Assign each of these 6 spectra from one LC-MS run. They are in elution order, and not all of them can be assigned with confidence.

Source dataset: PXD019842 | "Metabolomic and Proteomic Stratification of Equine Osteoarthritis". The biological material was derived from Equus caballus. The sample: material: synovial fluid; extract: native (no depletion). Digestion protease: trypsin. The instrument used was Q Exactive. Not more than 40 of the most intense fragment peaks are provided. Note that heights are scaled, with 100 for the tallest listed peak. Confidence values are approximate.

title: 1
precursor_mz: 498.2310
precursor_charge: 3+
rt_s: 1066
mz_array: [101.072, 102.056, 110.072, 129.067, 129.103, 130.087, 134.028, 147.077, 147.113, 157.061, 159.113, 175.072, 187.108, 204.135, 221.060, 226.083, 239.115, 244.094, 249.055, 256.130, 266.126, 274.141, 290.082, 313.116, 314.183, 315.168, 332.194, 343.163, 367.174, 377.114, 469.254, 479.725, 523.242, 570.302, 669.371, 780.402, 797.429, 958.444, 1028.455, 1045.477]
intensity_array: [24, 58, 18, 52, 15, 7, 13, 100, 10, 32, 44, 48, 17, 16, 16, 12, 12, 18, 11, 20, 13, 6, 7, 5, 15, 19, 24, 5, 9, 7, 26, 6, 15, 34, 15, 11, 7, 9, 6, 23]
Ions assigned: 147.113 -> y(1); 204.135 -> y(2); 332.194 -> y(3); 469.254 -> y(4); 570.302 -> y(5); 669.371 -> y(6); 958.444 -> y(8); 479.725 -> y(8) 2+; 1045.477 -> y(9); 523.242 -> y(9) 2+; 175.072 -> b(2); 129.103 -> y(1)-H2O; 130.087 -> y(1)-NH3; 187.108 -> y(2)-NH3; 314.183 -> y(3)-H2O; 315.168 -> y(3)-NH3; 780.402 -> y(7)-H2O; 1028.455 -> y(9)-NH3; 157.061 -> b(2)-H2O; 244.094 -> b(3)-H2O; 147.077 -> a(2); 239.115 -> TH internal; 256.130 -> SSV-H2O internal; 266.126 -> HQ internal; 274.141 -> SSV internal; 290.082 -> C(cam)Q(deam) internal; 367.174 -> THQ internal; 377.114 -> SC(cam)Q(deam) internal; 101.072 -> Imm-Q; 110.072 -> Imm-H
Putative IDs: {"SSSSVSC(cam)Q(deam)VTHQGK": "99%"}
Formula: C58H97N19O25S
Calculated mass: 1491.6624 Da
Precursor error: +5.9 ppm

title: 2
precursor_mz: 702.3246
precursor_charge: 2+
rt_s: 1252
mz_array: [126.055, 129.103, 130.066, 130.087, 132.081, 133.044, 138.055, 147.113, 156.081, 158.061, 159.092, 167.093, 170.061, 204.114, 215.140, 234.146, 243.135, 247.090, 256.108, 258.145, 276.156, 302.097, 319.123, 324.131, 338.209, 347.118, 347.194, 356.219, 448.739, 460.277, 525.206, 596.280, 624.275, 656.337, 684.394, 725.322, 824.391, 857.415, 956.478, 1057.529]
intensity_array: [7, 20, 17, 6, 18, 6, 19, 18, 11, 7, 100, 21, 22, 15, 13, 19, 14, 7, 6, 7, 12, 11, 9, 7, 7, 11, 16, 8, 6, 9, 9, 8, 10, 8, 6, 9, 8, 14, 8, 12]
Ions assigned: 147.113 -> y(1); 234.146 -> y(2); 656.337 -> y(5); 857.415 -> y(7); 956.478 -> y(8); 1057.529 -> y(9); 347.118 -> b(2); 129.103 -> y(1)-H2O; 130.087 -> y(1)-NH3; 319.123 -> a(2); 525.206 -> SNH(cam)E internal; 133.044 -> Imm-C(cam); 159.092 -> Imm-W
Putative IDs: {"WC(cam)TVSNH(cam)EVSK": "55%", "WC(cam)TVSNHE(cam)VSK": "20%"}
Localization is not certain.

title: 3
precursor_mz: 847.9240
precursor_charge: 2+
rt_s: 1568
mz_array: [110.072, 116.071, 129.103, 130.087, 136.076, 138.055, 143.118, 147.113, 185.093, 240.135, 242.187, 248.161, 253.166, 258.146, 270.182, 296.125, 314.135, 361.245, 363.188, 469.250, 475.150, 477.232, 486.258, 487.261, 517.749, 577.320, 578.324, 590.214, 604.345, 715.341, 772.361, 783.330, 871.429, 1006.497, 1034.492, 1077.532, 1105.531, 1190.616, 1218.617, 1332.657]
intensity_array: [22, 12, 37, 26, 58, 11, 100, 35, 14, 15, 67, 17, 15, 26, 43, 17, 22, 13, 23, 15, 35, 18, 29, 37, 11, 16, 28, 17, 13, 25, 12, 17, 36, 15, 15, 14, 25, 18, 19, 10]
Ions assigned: 147.113 -> y(1); 363.188 -> y(3); 477.232 -> y(4); 715.341 -> b(6); 772.361 -> b(7); 871.429 -> b(8); 1034.492 -> b(9); 517.749 -> b(9) 2+; 1105.531 -> b(10); 1218.617 -> b(11); 1332.657 -> b(12); 129.103 -> y(1)-H2O; 130.087 -> y(1)-NH3; 258.146 -> y(2)-H2O; 1077.532 -> y(10)-H2O; 253.166 -> b(2)-NH3; 1006.497 -> a(9); 1190.616 -> a(11); 136.076 -> Imm-Y
Putative IDs: {"LRSE(cam)GDGVYALNSEK": "40%", "LRSEGD(cam)GVYALNSEK": "30%"}
Localization is not certain.

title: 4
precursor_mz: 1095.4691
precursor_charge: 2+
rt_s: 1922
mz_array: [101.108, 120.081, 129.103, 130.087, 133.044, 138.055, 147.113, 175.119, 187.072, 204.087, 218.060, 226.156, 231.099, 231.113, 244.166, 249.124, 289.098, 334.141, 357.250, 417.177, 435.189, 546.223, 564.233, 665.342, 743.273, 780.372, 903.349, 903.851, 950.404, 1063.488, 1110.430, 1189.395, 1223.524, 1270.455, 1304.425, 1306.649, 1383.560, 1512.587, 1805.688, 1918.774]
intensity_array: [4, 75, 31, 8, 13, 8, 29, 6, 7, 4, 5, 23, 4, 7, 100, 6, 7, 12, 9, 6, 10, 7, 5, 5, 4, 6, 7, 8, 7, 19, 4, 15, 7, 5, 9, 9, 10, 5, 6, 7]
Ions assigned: 147.113 -> y(1); 244.166 -> y(2); 357.250 -> y(3); 1306.649 -> y(12); 187.072 -> b(2); 334.141 -> b(3); 435.189 -> b(4); 564.233 -> b(5); 1189.395 -> b(10); 1304.425 -> b(11); 129.103 -> y(1)-H2O; 130.087 -> y(1)-NH3; 226.156 -> y(2)-H2O; 417.177 -> b(4)-H2O; 546.223 -> b(5)-H2O; 743.273 -> b(13)-H2O 2+; 218.060 -> GC(cam) internal; 231.099 -> TE internal; 231.113 -> FT-H2O internal; 249.124 -> FT internal; 289.098 -> AGC(cam) internal; 101.108 -> Imm-K; 120.081 -> Imm-F; 133.044 -> Imm-C(cam)
Putative IDs: {"ADFTEC(cam)C(cam)PADDKAGC(cam)LIPK, carrying a sodium ion in place of a proton (+21.982 Da) at an undetermined site": "90%"}

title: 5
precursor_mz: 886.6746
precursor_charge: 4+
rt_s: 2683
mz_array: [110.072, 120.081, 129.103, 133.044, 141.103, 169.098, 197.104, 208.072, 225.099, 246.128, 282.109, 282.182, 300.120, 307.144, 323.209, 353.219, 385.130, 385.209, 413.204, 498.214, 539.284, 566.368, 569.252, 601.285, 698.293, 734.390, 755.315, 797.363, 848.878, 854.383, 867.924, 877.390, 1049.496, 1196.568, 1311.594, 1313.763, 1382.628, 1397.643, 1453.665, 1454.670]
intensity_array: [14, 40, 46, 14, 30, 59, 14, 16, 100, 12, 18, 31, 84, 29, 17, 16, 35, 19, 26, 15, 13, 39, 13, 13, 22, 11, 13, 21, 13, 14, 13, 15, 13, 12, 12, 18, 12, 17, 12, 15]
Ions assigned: 307.144 -> y(2); 734.390 -> y(5); 1049.496 -> y(8); 1196.568 -> y(9); 1311.594 -> y(10); 1382.628 -> y(11); 1453.665 -> y(12); 867.924 -> y(15) 2+; 225.099 -> b(2); 385.130 -> b(3); 498.214 -> b(4); 569.252 -> b(5); 698.293 -> b(6); 797.363 -> b(7); 1397.643 -> b(12); 848.878 -> b(15) 2+; 129.103 -> y(1)-H2O; 197.104 -> a(2); 141.103 -> PA-CO internal; 169.098 -> PA internal; 282.109 -> PSD-H2O internal; 282.182 -> LPA internal; 300.120 -> PSD internal; 353.219 -> PALA internal; 413.204 -> DLPS internal; 539.284 -> PALAAD internal; 110.072 -> Imm-H; 120.081 -> Imm-F; 133.044 -> Imm-C(cam); 1454.670 -> y(12) isotope
Putative IDs: {"SHC(cam)IAEVKEDDLPSDLPALAADFAEDK(cam)EIC(cam)K": "40%", "SHC(cam)IAEVKEDDLPSDLPALAADFAEDKE(cam)IC(cam)K": "30%"}
Localization is not certain.

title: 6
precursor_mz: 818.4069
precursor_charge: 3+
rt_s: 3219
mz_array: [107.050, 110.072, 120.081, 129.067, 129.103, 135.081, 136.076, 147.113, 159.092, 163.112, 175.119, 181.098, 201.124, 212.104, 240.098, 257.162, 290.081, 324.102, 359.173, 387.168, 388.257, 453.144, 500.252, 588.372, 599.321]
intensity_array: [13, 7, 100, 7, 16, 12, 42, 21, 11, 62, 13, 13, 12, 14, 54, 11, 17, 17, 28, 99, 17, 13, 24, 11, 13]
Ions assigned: 147.113 -> y(1); 388.257 -> y(3); 588.372 -> y(5); 240.098 -> b(2); 387.168 -> b(3); 500.252 -> b(4); 599.321 -> b(5); 129.103 -> y(1)-H2O; 257.162 -> y(2)-H2O; 212.104 -> a(2); 359.173 -> a(3); 201.124 -> TV internal; 290.081 -> C(cam)E internal; 324.102 -> YC(cam) internal; 453.144 -> YC(cam)E internal; 120.081 -> Imm-F; 136.076 -> Imm-Y; 159.092 -> Imm-W
Putative IDs: {"QQ(-nh3)FLVYC(cam)EIDATGNGWTVLQK": "20%", "Q(-nh3)QFLVYC(cam)EIDATGNGWTVLQK": "10%", "QQFLVYC(cam)EIDATGN(-nh3)GWTVLQK": "5%"}
Localization is not certain.